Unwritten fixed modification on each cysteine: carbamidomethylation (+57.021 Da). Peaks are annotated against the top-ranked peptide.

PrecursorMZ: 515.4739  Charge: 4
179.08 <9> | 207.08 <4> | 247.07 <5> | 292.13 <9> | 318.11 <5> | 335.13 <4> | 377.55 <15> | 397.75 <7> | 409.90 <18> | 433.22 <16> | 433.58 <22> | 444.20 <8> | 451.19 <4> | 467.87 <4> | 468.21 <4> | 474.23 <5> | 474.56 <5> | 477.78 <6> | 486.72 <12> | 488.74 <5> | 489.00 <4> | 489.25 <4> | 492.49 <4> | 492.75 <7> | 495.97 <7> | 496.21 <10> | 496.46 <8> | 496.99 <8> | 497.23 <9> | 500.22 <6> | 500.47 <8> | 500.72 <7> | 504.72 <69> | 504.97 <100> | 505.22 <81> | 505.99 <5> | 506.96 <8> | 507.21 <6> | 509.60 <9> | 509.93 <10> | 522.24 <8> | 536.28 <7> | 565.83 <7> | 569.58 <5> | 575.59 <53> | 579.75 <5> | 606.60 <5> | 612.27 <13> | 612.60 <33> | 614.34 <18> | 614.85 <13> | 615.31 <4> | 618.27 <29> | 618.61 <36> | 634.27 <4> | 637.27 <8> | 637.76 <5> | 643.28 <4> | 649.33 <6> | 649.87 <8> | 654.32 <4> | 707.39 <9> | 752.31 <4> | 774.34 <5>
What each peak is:
m/z 444.20: y3 +CHK
m/z 774.34: y6 +CGI
m/z 486.72: y8^2+ +PT
m/z 522.24: y9^2+ +A
m/z 579.75: y10^2+ +D
m/z 637.27: y11^2+ +D
m/z 467.87: y12^3+ +K
m/z 575.59: y15^3+ +GEH
m/z 618.27: y16^3+ +Q
m/z 207.08: b1 +[Carbamyl]-Y
m/z 335.13: b2 +Q
m/z 451.19: b7^2+
m/z 643.28: b11^2+
m/z 318.11: b2-NH3
m/z 634.27: b11-H2O^2+
m/z 179.08: a1
m/z 496.21: HKDD internal
m/z 468.21: y12^3+ 13C
m/z 618.61: y16^3+ 13C
Top candidate: [Carbamyl]-YQGEHKDDAPTCGICHK, fair or YQGEHK[Carbamyl]DDAPTCGICHK, speculative
Too few site-determining ions to place the modification firmly.

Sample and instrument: Sample species: Mus musculus. Sample conditions: run type: fraction series; strain: C57BL/6; material: hippocampus; extract: synaptosome fraction; treatment: DSSO cross-linking; fraction: SCX fraction 18. Proteins were cut into peptides with trypsin. Tandem mass spectra were obtained on LTQ Orbitrap Elite by means of CID fragmentation.